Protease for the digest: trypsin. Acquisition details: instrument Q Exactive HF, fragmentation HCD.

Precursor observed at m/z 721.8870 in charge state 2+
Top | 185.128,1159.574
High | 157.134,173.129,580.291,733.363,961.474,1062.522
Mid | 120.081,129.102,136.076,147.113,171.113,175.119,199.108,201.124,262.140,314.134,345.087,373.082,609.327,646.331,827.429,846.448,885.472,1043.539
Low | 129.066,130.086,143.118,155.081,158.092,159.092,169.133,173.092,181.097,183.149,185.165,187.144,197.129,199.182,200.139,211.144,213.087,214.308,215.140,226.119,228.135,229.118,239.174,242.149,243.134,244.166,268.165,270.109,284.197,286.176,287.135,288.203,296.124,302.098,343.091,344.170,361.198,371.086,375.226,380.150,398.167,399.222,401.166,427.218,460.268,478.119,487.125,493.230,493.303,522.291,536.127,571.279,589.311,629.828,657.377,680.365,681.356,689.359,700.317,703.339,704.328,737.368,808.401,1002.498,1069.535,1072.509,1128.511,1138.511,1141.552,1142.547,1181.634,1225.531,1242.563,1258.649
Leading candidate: AIVPTDISGEVWR (near certain)
Modified residues: none
Cleavages seen: 11 of 12
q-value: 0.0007
Precursor neutral mass: 1441.759 Da
Order not fixed by the main ion series: A1-I2
Ions assigned: {"157.134": "a2+", "158.092": "y1-NH3+", "159.092": "immonium W", "169.133": "internal-VP-CO", "171.113": "internal-PT-CO", "173.129": "internal-IS-CO", "175.119": "y1+", "181.097": "internal-PT-H2O", "185.128": "b2+", "197.129": "internal-VP", "199.108": "internal-PT", "201.124": "internal-IS", "229.118": "internal-DI", "284.197": "b3+", "296.124": "internal-PTD-H2O", "314.134": "internal-PTD", "344.170": "y2-NH3+", "361.198": "y2+", "427.218": "internal-PTDI", "460.268": "y3+", "580.291": "y10++", "589.311": "y4+", "629.828": "y11++", "646.331": "y5+", "733.363": "y6+", "846.448": "y7+", "961.474": "y8+", "1062.522": "y9+", "1142.547": "y10-NH3+", "1159.574": "y10+", "1258.649": "y11+"}